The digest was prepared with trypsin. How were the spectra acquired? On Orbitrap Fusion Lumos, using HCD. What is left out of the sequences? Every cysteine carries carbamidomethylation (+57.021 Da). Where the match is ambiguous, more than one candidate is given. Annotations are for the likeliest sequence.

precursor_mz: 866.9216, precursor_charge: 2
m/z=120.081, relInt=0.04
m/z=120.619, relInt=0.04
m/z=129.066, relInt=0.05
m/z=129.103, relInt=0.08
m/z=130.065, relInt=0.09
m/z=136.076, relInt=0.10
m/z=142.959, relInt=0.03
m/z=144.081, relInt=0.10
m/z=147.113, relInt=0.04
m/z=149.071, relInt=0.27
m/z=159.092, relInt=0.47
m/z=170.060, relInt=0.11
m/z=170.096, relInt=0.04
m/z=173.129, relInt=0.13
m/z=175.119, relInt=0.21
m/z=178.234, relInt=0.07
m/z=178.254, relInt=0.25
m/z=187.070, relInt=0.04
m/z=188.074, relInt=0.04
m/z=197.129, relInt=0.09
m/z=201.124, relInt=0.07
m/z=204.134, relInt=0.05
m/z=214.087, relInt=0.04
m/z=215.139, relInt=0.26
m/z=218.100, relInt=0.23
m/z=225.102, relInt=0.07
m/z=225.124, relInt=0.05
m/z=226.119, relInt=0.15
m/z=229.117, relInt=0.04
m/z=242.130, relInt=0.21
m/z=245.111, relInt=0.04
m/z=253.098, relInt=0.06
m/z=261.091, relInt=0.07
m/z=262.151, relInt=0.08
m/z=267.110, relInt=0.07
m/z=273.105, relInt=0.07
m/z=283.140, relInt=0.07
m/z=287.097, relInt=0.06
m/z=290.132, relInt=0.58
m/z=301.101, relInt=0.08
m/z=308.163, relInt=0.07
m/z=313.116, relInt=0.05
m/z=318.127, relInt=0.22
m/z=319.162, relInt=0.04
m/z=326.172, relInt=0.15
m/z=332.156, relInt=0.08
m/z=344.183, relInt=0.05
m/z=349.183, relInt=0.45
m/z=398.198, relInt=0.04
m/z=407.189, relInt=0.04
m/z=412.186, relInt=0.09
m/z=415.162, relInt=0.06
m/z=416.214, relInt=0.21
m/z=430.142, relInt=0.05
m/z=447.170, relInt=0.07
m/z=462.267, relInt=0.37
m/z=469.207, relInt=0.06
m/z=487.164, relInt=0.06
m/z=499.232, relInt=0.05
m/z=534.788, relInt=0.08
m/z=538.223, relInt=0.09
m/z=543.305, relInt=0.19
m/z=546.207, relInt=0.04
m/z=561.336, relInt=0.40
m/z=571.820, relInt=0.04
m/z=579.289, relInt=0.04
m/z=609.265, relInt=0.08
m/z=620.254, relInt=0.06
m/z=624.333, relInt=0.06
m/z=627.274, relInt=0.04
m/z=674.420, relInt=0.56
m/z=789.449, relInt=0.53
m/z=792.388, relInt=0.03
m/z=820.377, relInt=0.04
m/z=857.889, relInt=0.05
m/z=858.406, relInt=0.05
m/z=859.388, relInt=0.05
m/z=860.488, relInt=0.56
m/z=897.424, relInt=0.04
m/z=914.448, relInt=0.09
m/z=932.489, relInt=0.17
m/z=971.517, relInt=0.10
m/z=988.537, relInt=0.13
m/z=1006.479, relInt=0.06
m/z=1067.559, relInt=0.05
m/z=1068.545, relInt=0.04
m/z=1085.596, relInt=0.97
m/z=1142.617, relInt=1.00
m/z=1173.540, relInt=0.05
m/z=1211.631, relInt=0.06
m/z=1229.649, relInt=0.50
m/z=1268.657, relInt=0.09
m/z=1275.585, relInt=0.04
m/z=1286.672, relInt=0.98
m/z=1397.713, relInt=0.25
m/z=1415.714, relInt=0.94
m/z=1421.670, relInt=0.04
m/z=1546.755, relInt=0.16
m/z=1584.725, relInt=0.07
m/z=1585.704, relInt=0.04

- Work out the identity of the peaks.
  imm W at 159.092 | int(IS-CO) at 173.129 | y1+ at 175.119 | int(EG) at 187.070 | int(IS) at 201.124 | int(PQ) at 226.119 | int(DI) at 229.117 | int(ME) at 261.091 | y2+ at 262.151 | int(GPQ) at 283.140 | a2+ at 290.132 | b2+ at 318.127 | y3-NH3+ at 332.156 | y3+ at 349.183 | int(PQAD) at 412.186 | b3+ at 447.170 | y4+ at 462.267 | y10-NH3++ at 534.788 | y10++ at 543.305 | y5+ at 561.336 | int(PQADIV) at 624.333 | y6+ at 674.420 | y7+ at 789.449 | prec-NH3++ at 858.406 | y8+ at 860.488 | y9-NH3+ at 971.517 | y9+ at 988.537 | y10+ at 1085.596 | y11+ at 1142.617 | y12-H2O+ at 1211.631 | y12+ at 1229.649 | y13-H2O+ at 1268.657 | y13+ at 1286.672 | y14-H2O+ at 1397.713 | y14+ at 1415.714 | y15+ at 1546.755

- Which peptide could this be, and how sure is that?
  WMEGSGPQADIVISSR
P(correct): 0.99

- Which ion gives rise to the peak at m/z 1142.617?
  At m/z 1142.617: y11+, corresponding to the last 11 residues (GPQADIVISSR), charge 1+.

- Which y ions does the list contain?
  y1, y2, y3, y4, y5, y6, y7, y8, y9, y10, y11, y12, y13, y14 and y15.

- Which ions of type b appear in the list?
  b2 and b3.

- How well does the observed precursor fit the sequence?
  +2.1 ppm, based on a calculated m/z of 866.9198.